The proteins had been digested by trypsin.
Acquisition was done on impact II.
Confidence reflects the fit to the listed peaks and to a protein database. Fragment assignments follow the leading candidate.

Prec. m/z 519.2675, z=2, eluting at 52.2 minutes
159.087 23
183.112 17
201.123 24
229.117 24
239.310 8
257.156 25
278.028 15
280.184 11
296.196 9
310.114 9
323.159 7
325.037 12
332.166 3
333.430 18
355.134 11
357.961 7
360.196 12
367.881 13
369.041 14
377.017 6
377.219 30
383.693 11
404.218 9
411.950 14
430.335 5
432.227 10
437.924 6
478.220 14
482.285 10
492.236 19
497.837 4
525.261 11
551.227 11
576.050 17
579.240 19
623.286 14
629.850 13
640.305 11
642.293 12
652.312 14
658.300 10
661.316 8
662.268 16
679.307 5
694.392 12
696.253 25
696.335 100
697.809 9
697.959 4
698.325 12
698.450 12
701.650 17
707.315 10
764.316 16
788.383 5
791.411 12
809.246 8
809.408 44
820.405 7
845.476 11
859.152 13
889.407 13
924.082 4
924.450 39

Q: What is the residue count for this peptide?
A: A total of 9 residues.

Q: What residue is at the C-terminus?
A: R, that is, arginine.

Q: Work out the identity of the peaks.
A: 696.34 -> y_6; 809.41 -> y_7; 924.45 -> y_8; 377.22 -> y_3; 229.12 -> b_2; 201.12 -> a_2; 492.24 -> y_4; 791.41 -> y_7-H2O; 661.32 -> b_6; 679.31 -> y_6-NH3

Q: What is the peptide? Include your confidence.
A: LDIGFDTTR
Probability correct: 98%

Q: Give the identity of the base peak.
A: The signal at m/z 696.335 is annotated y_6: the last 6 residues (GFDTTR), charge 1+.

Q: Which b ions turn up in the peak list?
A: b2 and b6.

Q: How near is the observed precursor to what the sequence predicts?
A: Using the theoretical m/z of 519.2667, one obtains an error of +1.5 ppm.